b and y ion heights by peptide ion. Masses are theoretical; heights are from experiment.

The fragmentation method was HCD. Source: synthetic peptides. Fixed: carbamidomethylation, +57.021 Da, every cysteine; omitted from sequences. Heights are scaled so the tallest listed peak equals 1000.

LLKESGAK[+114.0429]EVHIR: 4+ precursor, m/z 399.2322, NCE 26
494.279 Th, 1000 = y12+++
456.585 Th, 780 = y11+++
620.326 Th, 460 = y10++
555.804 Th, 220 = y9++
288.203 Th, 170 = y2
425.262 Th, 160 = y3
448.259 Th, 140 = y6++
512.288 Th, 120 = y8++
175.119 Th, 110 = y1
483.778 Th, 110 = y7++
262.669 Th, 100 = y4++
524.330 Th, 100 = y4
653.373 Th, 100 = y5
684.373 Th, 100 = y11++
227.175 Th, 70 = b2
213.135 Th, 50 = y3++
322.854 Th, 50 = y7+++
628.366 Th, 40 = b6
535.796 Th, 30 = b9++
585.330 Th, 30 = b10++
895.511 Th, 30 = y6

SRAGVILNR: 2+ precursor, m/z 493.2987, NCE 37
742.457 Th, 1000 = y7
175.119 Th, 948 = y1
584.352 Th, 760 = b6
671.420 Th, 583 = y6
471.267 Th, 542 = b5
515.330 Th, 458 = y4
697.436 Th, 281 = b7
244.140 Th, 271 = b2
402.246 Th, 271 = y3
811.478 Th, 219 = b8
614.398 Th, 146 = y5
289.162 Th, 135 = y2
449.783 Th, 94 = y8++
372.199 Th, 62 = b4
315.178 Th, 42 = b3
292.679 Th, 10 = b6++

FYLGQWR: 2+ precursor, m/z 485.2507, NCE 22
659.362 Th, 1000 = y5
311.139 Th, 470 = b2
546.278 Th, 450 = y4
822.426 Th, 100 = y6
424.223 Th, 50 = b3
330.185 Th, 40 = y5++
411.716 Th, 40 = y6++
361.198 Th, 30 = y2
489.257 Th, 30 = y3
175.119 Th, 10 = y1

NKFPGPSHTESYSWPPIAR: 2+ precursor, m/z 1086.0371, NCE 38
553.346 Th, 1000 = y5
390.214 Th, 390 = b3
243.145 Th, 350 = b2
1306.643 Th, 330 = y11
891.434 Th, 310 = y16++
175.119 Th, 270 = y1
1076.552 Th, 270 = y9
1205.595 Th, 200 = y10
826.457 Th, 170 = y7
456.293 Th, 150 = y4
739.425 Th, 130 = y6
246.156 Th, 120 = y2
814.397 Th, 100 = y14++
842.908 Th, 90 = y15++
989.520 Th, 90 = y8
1443.702 Th, 80 = y12
964.968 Th, 50 = y17++
1781.861 Th, 50 = y16
1684.808 Th, 30 = y15

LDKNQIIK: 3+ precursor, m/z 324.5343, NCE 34
147.113 Th, 1000 = y1
260.197 Th, 450 = y2
615.382 Th, 290 = y5
373.281 Th, 120 = y3
599.315 Th, 110 = b5
471.256 Th, 70 = b4
372.242 Th, 60 = y6++
429.756 Th, 40 = y7++
501.340 Th, 40 = y4
229.118 Th, 30 = b2